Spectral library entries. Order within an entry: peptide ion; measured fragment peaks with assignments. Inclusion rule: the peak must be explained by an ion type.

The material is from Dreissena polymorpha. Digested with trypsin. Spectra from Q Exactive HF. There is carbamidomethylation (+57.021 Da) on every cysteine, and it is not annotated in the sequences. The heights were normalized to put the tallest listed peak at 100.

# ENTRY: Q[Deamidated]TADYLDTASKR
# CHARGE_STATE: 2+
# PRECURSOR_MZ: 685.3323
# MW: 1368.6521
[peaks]
102.055   4 (a1+)
136.076   49 (Y immonium)
145.097   4 (internal TA-CO)
173.092   3 (internal TA)
175.119   39 (y1+)
187.071   11 (internal AD)
203.103   19 (a2+)
213.087   38 (b2-H2O+)
231.098   14 (b2+)
251.102   12 (internal DY-CO)
279.097   11 (internal DY)
284.124   20 (b3-H2O+)
288.118   10 (internal TAD)
303.214   3 (y2+)
350.134   8 (internal ADY)
373.219   3 (y3-NH3+)
390.243   13 (y3+)
395.724   4 (y7++)
399.151   50 (b4-H2O+)
417.160   9 (b4+)
461.283   13 (y4+)
477.253   14 (y8++)
534.768   4 (y9++)
562.217   8 (b5-H2O+)
562.329   65 (y5+)
570.284   9 (y10++)
659.347   6 (y6-H2O+)
660.335   6 (y6-NH3+)
676.325   9 (p-H2O++)
677.357   100 (y6+)
772.426   4 (y7-H2O+)
773.407   3 (y7-NH3+)
790.441   90 (y7+)
953.505   57 (y8+)
1068.535   38 (y9+)
1139.564   37 (y10+)
$$$$
ID confidence: almost certain, 99%

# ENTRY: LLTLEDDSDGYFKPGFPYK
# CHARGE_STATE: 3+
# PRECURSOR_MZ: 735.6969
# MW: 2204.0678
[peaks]
155.081   13 (internal PG)
187.144   82 (internal LT-CO)
197.128   13 (internal LT-H2O)
199.180   100 (a2+)
203.066   4 (internal DS)
215.139   48 (internal LT)
227.175   49 (b2+)
233.129   16 (internal PY-CO)
243.134   10 (internal LE)
261.123   13 (internal PY)
276.170   12 (internal FK)
292.163   4 (y2-H2O+)
302.148   11 (internal PGF)
310.174   10 (y2+)
310.211   23 (b3-H2O+)
328.222   13 (b3+)
344.181   5 (internal TLE)
389.217   5 (y3-H2O+)
407.229   62 (y3+)
430.243   12 (internal FKPG)
554.298   4 (y4+)
602.309   4 (y10++)
611.316   9 (y5+)
703.341   4 (y12++)
708.370   96 (y6+)
760.862   4 (y13++)
761.361   4 (y13++ isotope)
836.470   19 (y7+)
874.383   4 (y15-NH3++)
882.895   8 (y15++)
883.393   14 (y15++ isotope)
983.541   23 (y8+)
1146.594   4 (y9+)
1203.623   20 (y10+)
1318.629   9 (y11+)
1405.679   4 (y12+)
1635.726   5 (y14+)
$$$$
ID confidence: almost certain, 99%

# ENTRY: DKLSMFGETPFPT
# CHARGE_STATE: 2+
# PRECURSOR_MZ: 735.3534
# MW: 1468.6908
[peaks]
104.053   1 (M immonium)
120.081   12 (F immonium)
199.108   7 (y2-H2O+)
201.123   1 (internal LS)
217.118   100 (y2+)
226.118   1 (b2-H2O+)
244.129   2 (b2+)
245.128   4 (internal PF)
339.203   2 (b3-H2O+)
346.174   1 (y3-H2O+)
357.212   1 (b3+)
364.186   2 (y3+)
444.250   2 (b4+)
461.241   1 (y4+)
722.356   2 (b6+)
908.417   2 (b8+)
991.457   2 (b9-H2O+)
1009.461   4 (b9+)
1253.589   4 (b11+)
$$$$
ID confidence: almost certain, 99%

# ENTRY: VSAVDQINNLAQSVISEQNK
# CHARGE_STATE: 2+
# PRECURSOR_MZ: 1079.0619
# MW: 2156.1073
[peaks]
169.097   25 (b2-H2O+)
187.108   9 (b2+)
228.134   8 (internal IN)
240.134   42 (b3-H2O+)
242.151   5 (internal QI)
244.093   20 (internal DQ)
258.144   32 (b3+)
261.156   19 (y2+)
343.160   9 (internal VDQ)
357.173   6 (internal DQI)
371.202   6 (y3-H2O+)
372.187   16 (y3-NH3+)
373.172   17 (internal SAVD)
389.214   21 (y3+)
472.242   7 (b5+)
501.229   9 (y4-NH3+)
518.257   16 (y4+)
582.288   9 (b6-H2O+)
600.296   14 (b6+)
605.289   100 (y5+)
718.372   58 (y6+)
817.440   17 (y7+)
827.418   7 (b8+)
904.484   42 (y8+)
1015.499   21 (y9-NH3+)
1032.520   29 (y9+)
1054.535   9 (b10+)
1103.573   74 (y10+)
1216.638   21 (y11+)
1330.688   32 (y12+)
1427.726   7 (y13-NH3+)
1444.732   66 (y13+)
1557.823   22 (y14+)
1800.910   14 (y16+)
$$$$
ID confidence: almost certain, 98%

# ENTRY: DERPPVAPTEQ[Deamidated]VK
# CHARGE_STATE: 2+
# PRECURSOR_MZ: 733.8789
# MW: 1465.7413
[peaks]
102.055   18 (E immonium)
112.087   6 (R-NH3 immonium)
129.102   77 (y1-H2O+)
130.086   56 (y1-NH3+)
147.113   100 (y1+)
181.096   5 (internal PT-H2O)
199.107   5 (internal PT)
228.170   8 (y2-H2O+)
246.181   74 (y2+)
259.092   7 (internal EQ[Deamidated])
286.151   7 (internal ER)
310.140   7 (internal PTE-H2O)
328.150   8 (internal PTE)
357.212   16 (y3-H2O+)
373.182   5 (a3+)
375.226   14 (y3+)
399.188   6 (internal APTE)
401.177   56 (b3+)
457.190   22 (internal PTEQ[Deamidated])
533.794   12 (y10++)
537.765   15 (b10-H2O++)
546.771   5 (b10++)
556.258   5 (internal PTEQ[Deamidated]V)
666.355   6 (a6+)
667.370   4 (y12-H2O++)
676.365   58 (y12++)
694.349   31 (b6+)
702.375   27 (y6+)
724.871   4 (p-H2O++)
725.363   6 (p-NH3++)
737.393   15 (a7+)
765.388   99 (b7+)
773.406   6 (y7+)
945.481   7 (b9-H2O+)
963.494   15 (b9+)
1064.536   6 (a10+)
1066.578   42 (y10+)
1092.535   41 (b10+)
1193.580   28 (a11+)
1221.574   94 (b11+)
1292.645   22 (a12+)
1320.654   22 (b12+)
$$$$
ID confidence: almost certain, 99%